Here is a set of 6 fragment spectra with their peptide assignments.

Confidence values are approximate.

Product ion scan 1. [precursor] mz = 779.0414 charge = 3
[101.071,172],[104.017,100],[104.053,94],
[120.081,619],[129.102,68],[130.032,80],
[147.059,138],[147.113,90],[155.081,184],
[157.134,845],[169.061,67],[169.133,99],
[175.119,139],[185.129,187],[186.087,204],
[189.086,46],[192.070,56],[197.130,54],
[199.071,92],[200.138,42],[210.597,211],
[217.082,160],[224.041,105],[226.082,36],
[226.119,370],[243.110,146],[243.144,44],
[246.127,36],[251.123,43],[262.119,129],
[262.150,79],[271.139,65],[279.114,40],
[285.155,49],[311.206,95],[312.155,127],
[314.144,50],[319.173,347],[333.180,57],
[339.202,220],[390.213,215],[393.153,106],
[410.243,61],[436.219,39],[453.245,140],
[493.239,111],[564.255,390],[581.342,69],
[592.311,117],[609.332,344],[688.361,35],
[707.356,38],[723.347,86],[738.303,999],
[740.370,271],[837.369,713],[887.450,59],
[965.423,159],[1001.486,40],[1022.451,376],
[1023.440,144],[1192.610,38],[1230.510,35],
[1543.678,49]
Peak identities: y1 175.119, y2 262.150, y3 319.173, y4 390.213, y5 564.255, y6 738.303, y7 837.369, y8 965.423, y9 1022.451, b2 185.129, b4 339.202, b5 410.243, a2 157.134, a4 311.206, internal PG 155.081, internal QG 186.087, internal PGA 226.119, internal NQ 243.110, internal MF-CO 251.123, internal FN 262.119, internal NGV 271.139, internal MF 279.114, internal LNG 285.155, internal QGQ 314.144, internal PGALN 453.245, Q immonium 101.071, M immonium 104.053, F immonium 120.081
Best match: AIPGALNGVMFNQGQVC[+71.0371]C[+71.0371]AGSR 0.90

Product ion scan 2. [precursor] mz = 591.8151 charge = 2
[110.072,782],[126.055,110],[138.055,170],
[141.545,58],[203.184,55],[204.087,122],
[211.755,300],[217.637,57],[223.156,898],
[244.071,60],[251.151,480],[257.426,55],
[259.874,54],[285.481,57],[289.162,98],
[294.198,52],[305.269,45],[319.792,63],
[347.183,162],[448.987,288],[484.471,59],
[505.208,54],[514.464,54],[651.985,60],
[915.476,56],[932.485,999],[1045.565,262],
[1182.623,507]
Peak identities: y2 289.162, y8 932.485, y9 1045.565, b2 251.151, b3-H2O 347.183, a2 223.156, precursor 1182.623, H immonium 110.072
Best match: HINSSLLENR 0.90

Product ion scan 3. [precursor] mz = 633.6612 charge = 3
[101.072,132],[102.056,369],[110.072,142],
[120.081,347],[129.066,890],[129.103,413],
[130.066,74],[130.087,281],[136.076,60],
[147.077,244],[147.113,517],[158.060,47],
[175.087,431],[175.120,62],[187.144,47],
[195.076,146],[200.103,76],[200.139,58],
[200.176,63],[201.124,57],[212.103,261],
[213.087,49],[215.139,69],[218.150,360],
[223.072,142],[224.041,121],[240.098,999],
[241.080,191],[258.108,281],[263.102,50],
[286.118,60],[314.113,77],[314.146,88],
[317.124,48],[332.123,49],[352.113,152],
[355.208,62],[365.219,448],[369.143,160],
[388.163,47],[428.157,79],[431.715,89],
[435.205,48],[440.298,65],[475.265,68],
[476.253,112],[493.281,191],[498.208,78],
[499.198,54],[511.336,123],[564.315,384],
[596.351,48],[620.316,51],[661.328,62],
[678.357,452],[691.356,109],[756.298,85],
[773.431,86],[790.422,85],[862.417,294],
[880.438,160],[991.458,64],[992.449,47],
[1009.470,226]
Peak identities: y1 147.113, y2 218.150, y3 355.208, y5 596.351, b4 440.298, b5 511.336, b7 773.431, y1-H2O 129.103, y1-NH3 130.087, y2-H2O 200.139, y2-NH3 201.124, Q immonium 101.072, H immonium 110.072, F immonium 120.081
Best match: GRLIAFDQDDTALQHAK 0.90

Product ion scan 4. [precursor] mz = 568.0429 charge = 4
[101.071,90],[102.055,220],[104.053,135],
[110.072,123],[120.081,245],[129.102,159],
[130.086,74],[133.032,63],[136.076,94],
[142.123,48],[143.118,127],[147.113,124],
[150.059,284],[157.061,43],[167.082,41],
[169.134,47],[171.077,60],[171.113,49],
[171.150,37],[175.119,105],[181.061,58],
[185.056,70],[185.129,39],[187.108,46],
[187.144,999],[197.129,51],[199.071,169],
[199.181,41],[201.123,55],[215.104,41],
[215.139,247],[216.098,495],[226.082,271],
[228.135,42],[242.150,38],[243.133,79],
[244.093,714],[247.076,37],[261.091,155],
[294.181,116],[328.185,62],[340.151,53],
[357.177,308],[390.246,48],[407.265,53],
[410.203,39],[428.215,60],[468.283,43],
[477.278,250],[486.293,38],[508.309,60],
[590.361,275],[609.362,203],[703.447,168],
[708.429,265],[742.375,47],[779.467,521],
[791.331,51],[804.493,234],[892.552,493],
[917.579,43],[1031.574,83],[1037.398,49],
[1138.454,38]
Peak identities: y1 175.119, y3 390.246, y4 477.278, y5 590.361, y6 703.447, y7 804.493, y8 917.579, b2 215.139, b2-H2O 197.129, a2 187.144, E immonium 102.055, M immonium 104.053, F immonium 120.081
Best match: TLEDRNFEMDTLTLLSSKR 0.90

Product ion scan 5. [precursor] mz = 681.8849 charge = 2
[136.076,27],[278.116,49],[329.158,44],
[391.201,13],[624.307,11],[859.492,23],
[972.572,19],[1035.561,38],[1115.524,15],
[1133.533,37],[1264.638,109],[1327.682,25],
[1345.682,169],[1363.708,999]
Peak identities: y7 859.492, y8 972.572, b2 278.116, b3 391.201, Y immonium 136.076
Best match: YNILLEDLLTR 0.90

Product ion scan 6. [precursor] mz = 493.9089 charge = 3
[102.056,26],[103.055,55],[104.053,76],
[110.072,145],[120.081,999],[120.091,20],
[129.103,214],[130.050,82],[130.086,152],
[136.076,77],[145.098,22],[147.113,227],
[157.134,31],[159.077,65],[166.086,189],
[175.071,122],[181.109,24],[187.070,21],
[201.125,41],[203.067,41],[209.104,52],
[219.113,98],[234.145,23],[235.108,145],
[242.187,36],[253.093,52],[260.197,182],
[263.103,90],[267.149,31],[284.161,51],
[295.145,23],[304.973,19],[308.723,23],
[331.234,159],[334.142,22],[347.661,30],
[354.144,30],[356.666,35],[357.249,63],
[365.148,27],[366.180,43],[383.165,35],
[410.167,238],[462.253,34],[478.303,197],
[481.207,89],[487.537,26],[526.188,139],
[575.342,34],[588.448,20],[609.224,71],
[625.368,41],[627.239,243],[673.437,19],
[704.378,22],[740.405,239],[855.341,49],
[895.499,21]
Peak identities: y1 147.113, y2 260.197, y3 331.234, y4 478.303, y5 625.368, y6 740.405, b2 203.067, b5 526.188, b6 627.239, b8 855.341, y1-H2O 129.103, y1-NH3 130.086, y2-H2O 242.187, b6-H2O 609.224, a2 175.071, internal SA 159.077, internal AH-CO 181.109, internal AH 209.104, internal FA 219.113, internal DF-CO 235.108, internal HD 253.093, internal DF 263.103, internal FF-CO 267.149, internal FF 295.145, internal HDT 354.144, internal FFA 366.180, internal DFFA 481.207, H immonium 110.072, F immonium 120.081
Best match: DSAHDTIDFFALK 0.99

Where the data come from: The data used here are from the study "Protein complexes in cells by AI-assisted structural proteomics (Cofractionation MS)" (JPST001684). The sample derives from Bacillus subtilis subsp. subtilis str. 168. Proteolysis: trypsin. The spectra were recorded on Q Exactive.